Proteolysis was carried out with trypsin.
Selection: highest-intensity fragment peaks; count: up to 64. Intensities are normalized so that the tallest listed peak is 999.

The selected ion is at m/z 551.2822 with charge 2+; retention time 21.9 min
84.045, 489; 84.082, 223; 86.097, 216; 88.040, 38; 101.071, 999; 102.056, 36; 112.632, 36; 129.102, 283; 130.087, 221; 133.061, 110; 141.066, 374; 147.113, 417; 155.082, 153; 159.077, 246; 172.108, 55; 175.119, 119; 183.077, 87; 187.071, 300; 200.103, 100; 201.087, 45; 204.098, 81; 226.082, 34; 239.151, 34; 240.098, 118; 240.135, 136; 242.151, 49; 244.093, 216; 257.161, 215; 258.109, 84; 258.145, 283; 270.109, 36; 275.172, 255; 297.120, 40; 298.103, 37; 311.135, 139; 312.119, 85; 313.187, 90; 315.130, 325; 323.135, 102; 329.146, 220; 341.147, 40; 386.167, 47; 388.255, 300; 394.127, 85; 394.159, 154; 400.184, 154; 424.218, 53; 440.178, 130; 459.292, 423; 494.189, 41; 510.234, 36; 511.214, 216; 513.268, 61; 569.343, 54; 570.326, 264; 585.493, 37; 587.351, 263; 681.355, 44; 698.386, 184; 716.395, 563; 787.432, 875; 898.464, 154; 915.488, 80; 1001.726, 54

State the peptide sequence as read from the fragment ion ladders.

The precursor ion (m/z 551.2822, charge 2+) has a neutral mass of 1100.550 Da.

y ions: C-terminus first, starting mass water plus a proton (19.018):
y1 147.113: +128.095 = K
y2 275.172: +128.059 = Q
y3 388.255: +113.083 = L/I
y4 459.292: +71.037 = A
y5 587.351: +128.059 = Q
y6 716.395: +129.044 = E
y7 787.432: +71.037 = A
y8 915.488: +128.056 = Q
How far from the last y ion to MH+? 186.07 = a mass that would fit W, or A + D, or E + G

The b series goes from the N-terminus, and its starting value is a proton (1.007):
b 187.071: +186.064 = a mass that would fit W, or A + D, or E + G
b 315.130: +128.059 = Q
b 386.167: +71.037 = A

What the steps support is <gap 186.064>QAEQALQK; they leave the rest open. L is written for L/I.

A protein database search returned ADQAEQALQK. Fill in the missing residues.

186.064 = AD (calculated 186.064)
Peptide mass: 1100.546 Da (calculated).

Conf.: secure
Matched peaks:
* 147.113 = y1
* 275.172 = y2
* 388.255 = y3
* 459.292 = y4
* 587.351 = y5
* 716.395 = y6
* 787.432 = y7
* 915.488 = y8
* 187.071 = b2
* 315.130 = b3
* 386.167 = b4
* 129.102 = y1-H2O
* 130.087 = y1-NH3
* 257.161 = y2-H2O
* 258.145 = y2-NH3
* 570.326 = y5-NH3
* 698.386 = y6-H2O
* 898.464 = y8-NH3
* 297.120 = b3-H2O
* 298.103 = b3-NH3
* 159.077 = a2
* 172.108 = int. QA-CO
* 183.077 = int. AE-H2O
* 200.103 = int. QA
* 201.087 = int. AE
* 240.098 = int. EQ-H2O
* 242.151 = int. LQ
* 244.093 = int. DQ
* 258.109 = int. EQ
* 311.135 = int. QAE-H2O
* 313.187 = int. QAL
* 329.146 = int. QAE
* 400.184 = int. AEQA
* 84.045 = imm E-H2O
* 84.082 = imm K-NH3
* 86.097 = imm L/I
* 88.040 = imm D
* 101.071 = imm Q
* 102.056 = imm E